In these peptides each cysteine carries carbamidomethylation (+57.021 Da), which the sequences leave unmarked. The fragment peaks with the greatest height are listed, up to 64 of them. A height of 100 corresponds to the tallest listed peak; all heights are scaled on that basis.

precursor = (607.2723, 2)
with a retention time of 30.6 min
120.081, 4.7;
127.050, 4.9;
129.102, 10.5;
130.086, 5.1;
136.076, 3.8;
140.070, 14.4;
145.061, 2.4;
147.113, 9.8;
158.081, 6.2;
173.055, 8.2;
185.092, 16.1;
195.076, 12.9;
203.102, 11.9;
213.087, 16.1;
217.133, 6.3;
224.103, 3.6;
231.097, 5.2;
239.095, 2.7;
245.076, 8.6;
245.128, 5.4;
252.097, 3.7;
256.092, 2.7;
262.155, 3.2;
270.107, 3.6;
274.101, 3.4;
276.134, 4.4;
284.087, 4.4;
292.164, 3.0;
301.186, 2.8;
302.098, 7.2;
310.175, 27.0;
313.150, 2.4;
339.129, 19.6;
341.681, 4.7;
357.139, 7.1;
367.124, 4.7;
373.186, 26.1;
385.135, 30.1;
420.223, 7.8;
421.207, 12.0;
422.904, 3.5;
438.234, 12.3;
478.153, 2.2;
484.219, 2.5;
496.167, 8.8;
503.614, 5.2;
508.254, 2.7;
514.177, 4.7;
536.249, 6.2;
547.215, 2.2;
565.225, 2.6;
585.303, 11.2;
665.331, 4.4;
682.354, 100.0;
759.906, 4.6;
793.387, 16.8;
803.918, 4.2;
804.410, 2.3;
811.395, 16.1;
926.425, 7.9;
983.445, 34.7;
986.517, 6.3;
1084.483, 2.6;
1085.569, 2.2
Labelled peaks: 147.113: y1 +K, 310.175: y2 +Y, 438.234: y3 +Q, 585.303: y4 +F, 682.354: y5 +P, 341.681: y5²⁺, 811.395: y6 +E, 926.425: y7 +D, 983.445: y8 +G, 1084.483: y9 +T, 231.097: b2 +ET, 129.102: y1-H2O, 130.086: y1-NH3, 292.164: y2-H2O, 420.223: y3-H2O, 421.207: y3-NH3, 665.331: y5-NH3, 793.387: y6-H2O, 213.087: b2-H2O, 270.107: b3-H2O, 385.135: b4-H2O, 514.177: b5-H2O, 203.102: a2, 145.061: GD-CO internal, 173.055: GD internal, 217.133: PF-CO internal, 245.076: DE internal, 245.128: PF internal, 256.092: TGD-H2O internal, 274.101: TGD internal, 276.134: FQ internal, 284.087: GDE-H2O internal, 302.098: GDE internal, 373.186: PFQ internal, 536.249: PFQY internal, 120.081: F immonium, 136.076: Y immonium
Match: ETGDEPFQYK
Posterior probability: 99%
Formula: C54H76N12O20
Theoretical neutral mass: 1212.5299 Da
Error: +0.1 ppm
Neutral mass: 1212.530 Da
Order taken from the database: none

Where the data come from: Biological source: Homo sapiens. How were the ions fragmented? By HCD.